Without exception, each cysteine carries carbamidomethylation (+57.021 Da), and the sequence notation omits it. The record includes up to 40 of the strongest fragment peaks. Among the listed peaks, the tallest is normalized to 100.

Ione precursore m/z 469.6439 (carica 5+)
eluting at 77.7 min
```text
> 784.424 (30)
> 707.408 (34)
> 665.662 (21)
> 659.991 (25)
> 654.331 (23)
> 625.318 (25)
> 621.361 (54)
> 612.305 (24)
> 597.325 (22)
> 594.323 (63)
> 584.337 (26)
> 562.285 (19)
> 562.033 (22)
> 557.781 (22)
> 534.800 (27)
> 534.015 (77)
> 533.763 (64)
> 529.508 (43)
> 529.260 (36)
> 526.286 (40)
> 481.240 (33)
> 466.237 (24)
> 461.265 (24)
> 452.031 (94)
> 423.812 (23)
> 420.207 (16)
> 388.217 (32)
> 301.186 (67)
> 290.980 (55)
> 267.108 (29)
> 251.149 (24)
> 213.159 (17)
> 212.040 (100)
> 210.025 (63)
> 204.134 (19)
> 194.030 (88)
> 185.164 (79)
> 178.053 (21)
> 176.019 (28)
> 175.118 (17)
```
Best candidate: VLHEGLHNHHTEKSLSHSPGK
Assignment confidence: probable, 90%
Intensity explained: 20%; Bond coverage: 7 of 20; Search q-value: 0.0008; Measured neutral mass: 2343.183 Da; Order taken from the database: V1-L2, E4-H9, H10-L15, S16-H17, G20-K21
Interpreted peaks:
185.16,a2
204.13,y2
213.16,b2
301.19,y3
388.22,y4
466.24,p-NH3(5+)
612.31,y6
654.33,y12(2+)
665.66,y18(3+)

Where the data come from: Organisms in this study: Homo sapiens and Mus musculus. Digestion enzyme: trypsin. Mass spectrometer used: Q Exactive.